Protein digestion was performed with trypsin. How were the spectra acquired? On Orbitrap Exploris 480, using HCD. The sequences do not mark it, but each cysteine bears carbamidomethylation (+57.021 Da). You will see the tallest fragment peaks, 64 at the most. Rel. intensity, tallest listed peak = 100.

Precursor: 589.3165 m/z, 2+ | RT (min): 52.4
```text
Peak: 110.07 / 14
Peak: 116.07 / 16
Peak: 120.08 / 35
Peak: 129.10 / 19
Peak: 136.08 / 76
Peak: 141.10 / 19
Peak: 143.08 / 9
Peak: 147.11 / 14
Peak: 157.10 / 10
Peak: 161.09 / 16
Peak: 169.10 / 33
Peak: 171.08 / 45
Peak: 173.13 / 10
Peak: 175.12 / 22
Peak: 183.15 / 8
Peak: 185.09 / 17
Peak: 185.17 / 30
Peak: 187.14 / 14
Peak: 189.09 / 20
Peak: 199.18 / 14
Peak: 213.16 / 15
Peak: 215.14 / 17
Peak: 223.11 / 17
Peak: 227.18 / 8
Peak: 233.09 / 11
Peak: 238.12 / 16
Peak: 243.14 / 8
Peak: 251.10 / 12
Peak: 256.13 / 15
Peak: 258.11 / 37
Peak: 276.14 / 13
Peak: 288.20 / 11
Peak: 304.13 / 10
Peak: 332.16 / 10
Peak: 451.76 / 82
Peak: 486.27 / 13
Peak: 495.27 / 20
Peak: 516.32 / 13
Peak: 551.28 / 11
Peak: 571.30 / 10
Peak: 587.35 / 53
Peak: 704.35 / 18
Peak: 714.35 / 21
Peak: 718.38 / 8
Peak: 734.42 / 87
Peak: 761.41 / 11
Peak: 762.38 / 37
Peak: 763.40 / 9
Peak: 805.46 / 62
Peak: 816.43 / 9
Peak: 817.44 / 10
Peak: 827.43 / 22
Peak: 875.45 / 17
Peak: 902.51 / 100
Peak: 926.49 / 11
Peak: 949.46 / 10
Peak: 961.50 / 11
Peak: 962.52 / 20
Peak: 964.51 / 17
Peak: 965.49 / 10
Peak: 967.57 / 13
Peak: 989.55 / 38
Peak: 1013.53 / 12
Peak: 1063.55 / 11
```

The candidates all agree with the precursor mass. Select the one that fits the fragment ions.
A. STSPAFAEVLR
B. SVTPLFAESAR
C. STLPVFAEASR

Choice A (STSPAFAEVLR). Match counts for b and y ions: 11 for A, 1 for B and 4 for C.

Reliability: 0.99
Peak annotations: {"y1": 175.12, "y2": 288.20, "y4": 516.32, "y5": 587.35, "y6": 734.42, "y7": 805.46, "y8": 902.51, "y8^2+": 451.76, "y9": 989.55, "y9^2+": 495.27, "b2": 189.09, "y9-H2O^2+": 486.27, "b2-H2O": 171.08, "b3-H2O": 258.11, "a2": 161.09, "int(PA-CO)": 141.10, "int(SP-CO)": 157.10, "int(PA)": 169.10, "int(SP)": 185.09, "int(VL-CO)": 185.17, "int(VL)": 213.16, "int(SPA-H2O)": 238.12, "int(SPA)": 256.13, "immonium F": 120.08}